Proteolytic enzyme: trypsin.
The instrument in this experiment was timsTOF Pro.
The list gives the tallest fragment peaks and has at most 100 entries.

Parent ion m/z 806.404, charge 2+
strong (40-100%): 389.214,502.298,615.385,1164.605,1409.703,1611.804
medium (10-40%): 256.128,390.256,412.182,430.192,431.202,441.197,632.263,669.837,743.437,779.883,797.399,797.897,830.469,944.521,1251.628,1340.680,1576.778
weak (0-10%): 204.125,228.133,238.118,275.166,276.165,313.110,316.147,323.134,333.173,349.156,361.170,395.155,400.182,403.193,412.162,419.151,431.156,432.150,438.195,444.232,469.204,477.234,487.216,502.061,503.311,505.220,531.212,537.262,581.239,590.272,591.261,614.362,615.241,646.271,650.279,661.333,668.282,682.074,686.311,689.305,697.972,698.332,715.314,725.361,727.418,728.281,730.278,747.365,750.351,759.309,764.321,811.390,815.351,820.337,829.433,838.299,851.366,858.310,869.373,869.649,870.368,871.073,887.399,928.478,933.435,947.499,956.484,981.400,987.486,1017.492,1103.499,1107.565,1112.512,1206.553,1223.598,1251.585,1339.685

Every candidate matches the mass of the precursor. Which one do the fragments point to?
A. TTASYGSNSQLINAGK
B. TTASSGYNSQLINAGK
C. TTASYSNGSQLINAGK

TTASSGYNSQLINAGK (B).

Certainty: very strong, 99%
Ion assignments: 228.133 is internal IN | 256.128 is b3-H2O | 275.166 is y3 | 361.170 is b4 | 389.214 is y4 | 395.155 is internal SSGY | 430.192 is b5-H2O | 487.216 is b6-H2O | 502.298 is y5 | 505.220 is b6 | 615.385 is y6 | 650.279 is b7-H2O | 661.333 is y13-NH3^2 | 668.282 is b7 | 669.837 is y13^2 | 743.437 is y7 | 747.365 is y15-NH3^2 | 764.321 is b8-H2O | 797.399 is prec-H2O^2 | 797.897 is prec-NH3^2 | 830.469 is y8 | 851.366 is b9-H2O | 869.373 is b9 | 944.521 is y9 | 1107.565 is y10 | 1164.605 is y11 | 1206.553 is b12-NH3 | 1223.598 is b12 | 1251.628 is y12 | 1409.703 is y14 | 1611.804 is prec